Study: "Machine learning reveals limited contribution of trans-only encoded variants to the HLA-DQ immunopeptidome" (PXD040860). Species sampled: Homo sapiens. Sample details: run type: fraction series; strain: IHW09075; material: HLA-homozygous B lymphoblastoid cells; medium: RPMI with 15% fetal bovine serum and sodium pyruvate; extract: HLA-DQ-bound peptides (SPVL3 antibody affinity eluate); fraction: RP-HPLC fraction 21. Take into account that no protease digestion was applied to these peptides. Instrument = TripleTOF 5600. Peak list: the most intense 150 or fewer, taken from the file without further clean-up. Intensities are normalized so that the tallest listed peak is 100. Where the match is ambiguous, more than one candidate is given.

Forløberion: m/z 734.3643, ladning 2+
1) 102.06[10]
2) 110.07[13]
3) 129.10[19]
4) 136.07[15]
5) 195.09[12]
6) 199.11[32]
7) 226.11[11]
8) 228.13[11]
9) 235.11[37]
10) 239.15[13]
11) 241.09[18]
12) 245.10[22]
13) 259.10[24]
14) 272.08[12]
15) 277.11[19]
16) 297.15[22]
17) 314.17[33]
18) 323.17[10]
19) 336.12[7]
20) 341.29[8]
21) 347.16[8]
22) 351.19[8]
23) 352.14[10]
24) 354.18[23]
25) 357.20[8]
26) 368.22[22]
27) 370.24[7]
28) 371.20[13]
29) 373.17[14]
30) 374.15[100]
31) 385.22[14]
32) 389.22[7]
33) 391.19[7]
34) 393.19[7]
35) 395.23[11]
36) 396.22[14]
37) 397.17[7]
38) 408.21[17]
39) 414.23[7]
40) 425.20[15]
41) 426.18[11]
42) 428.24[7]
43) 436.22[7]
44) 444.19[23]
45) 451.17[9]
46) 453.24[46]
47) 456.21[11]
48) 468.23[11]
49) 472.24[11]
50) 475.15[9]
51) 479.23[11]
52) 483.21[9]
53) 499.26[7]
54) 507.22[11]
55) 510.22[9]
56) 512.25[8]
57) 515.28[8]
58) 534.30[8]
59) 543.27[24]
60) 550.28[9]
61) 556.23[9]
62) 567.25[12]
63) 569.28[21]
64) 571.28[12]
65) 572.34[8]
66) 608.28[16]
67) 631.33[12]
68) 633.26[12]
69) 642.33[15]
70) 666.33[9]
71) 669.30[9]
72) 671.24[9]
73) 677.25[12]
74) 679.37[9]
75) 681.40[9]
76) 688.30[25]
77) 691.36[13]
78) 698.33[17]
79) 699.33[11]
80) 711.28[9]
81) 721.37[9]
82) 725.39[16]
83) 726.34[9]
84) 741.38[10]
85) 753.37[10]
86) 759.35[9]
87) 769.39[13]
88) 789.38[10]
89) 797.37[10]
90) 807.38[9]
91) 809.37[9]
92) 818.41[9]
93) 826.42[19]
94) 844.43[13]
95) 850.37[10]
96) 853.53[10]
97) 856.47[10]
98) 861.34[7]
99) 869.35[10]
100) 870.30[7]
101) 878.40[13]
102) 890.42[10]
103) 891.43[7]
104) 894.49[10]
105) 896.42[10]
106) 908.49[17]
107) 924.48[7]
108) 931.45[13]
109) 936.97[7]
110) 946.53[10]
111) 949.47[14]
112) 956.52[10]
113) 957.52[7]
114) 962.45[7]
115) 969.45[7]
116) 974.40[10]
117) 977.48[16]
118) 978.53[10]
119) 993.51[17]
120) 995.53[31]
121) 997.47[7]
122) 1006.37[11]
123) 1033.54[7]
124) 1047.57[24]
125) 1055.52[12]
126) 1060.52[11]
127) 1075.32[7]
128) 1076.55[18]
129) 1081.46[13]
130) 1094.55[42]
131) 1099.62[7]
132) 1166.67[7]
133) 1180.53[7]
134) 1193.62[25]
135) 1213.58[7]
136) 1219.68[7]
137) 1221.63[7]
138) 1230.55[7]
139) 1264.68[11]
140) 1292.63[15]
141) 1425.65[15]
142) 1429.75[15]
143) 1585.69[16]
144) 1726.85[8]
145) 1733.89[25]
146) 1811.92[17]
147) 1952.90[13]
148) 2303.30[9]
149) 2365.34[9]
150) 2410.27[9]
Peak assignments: y2 +EE 277.11, y3 +P 374.15, y7 769.39, y8 +G 826.42, b3 +VVD 314.17, b4 +A 385.22, b5 +W 571.28, b6 +A 642.33, b10 995.53, b11 +V 1094.55, y2-H2O 259.10, y8-NH3 809.37, b10-H2O 977.48, b11-H2O 1076.55, internal-GPAQ 354.18, internal-DAWA 444.19, imm(E) 102.06
Rank 1: VVDAWAGPAQVPEE, 99%
Molecular formula: C66H98N16O22
Error: +6.7 ppm
Explained intensity: 21%
Cleavages seen: 8 of 13
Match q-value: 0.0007
Species: Homo sapiens
Order not shown by the fragments: V1-D3, P8-Q10